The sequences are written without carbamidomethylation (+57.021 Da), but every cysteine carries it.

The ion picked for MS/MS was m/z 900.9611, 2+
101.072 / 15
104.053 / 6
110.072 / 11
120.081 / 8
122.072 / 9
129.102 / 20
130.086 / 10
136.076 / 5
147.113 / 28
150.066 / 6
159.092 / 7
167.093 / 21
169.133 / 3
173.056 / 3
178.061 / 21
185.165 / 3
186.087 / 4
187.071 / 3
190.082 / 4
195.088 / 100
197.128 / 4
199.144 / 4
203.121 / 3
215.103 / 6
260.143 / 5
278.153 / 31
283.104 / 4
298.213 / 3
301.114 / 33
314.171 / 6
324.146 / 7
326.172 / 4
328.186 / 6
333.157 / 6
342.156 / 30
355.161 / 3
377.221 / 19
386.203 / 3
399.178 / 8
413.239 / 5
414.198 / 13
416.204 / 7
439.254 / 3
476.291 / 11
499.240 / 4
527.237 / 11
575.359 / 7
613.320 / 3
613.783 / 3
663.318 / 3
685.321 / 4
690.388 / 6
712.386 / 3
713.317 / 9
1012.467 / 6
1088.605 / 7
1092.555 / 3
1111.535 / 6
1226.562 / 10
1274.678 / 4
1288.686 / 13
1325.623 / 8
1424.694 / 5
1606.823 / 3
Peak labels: [(147.113, "y1"), (278.153, "y2"), (377.221, "y3"), (476.291, "y4"), (575.359, "y5"), (690.388, "y6"), (1088.605, "y10"), (1274.678, "y11"), (1606.823, "y14"), (195.088, "b2"), (342.156, "b3"), (399.178, "b4"), (527.237, "b5"), (713.317, "b6"), (1012.467, "b9"), (1111.535, "b10"), (1226.562, "b11"), (613.783, "b11^2"), (1325.623, "b12"), (663.318, "b12^2"), (1424.694, "b13"), (129.102, "y1-H2O"), (130.086, "y1-NH3"), (260.143, "y2-H2O"), (324.146, "b3-H2O"), (167.093, "a2"), (499.240, "a5"), (685.321, "a6"), (186.087, "int GQ"), (187.071, "int GE"), (199.144, "int VV"), (215.103, "int VD"), (298.213, "int VVV"), (314.171, "int VDV"), (328.186, "int LVD"), (333.157, "int FGQ"), (413.239, "int VDVV"), (101.072, "imm Q"), (104.053, "imm M"), (110.072, "imm H"), (120.081, "imm F"), (159.092, "imm W")]
Peptide call: GHFGQWGELVDVVVMK, almost certain
Chemical formula: C83H125N21O22S
Theoretical neutral mass: 1799.9029 Da
Error: +2.6 ppm
Bond coverage: 12 of 15

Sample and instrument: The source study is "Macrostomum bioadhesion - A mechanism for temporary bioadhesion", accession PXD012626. Taxon: Macrostomum lignano. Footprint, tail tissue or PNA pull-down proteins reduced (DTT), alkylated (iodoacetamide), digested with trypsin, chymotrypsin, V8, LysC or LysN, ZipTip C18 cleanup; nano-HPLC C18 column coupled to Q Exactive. Recorded for this sample: strain: DV1; material: tail tissue; extract: deglycosylated. For digestion, trypsin was used. Instrument used: Q Exactive. Fragmentation used: HCD.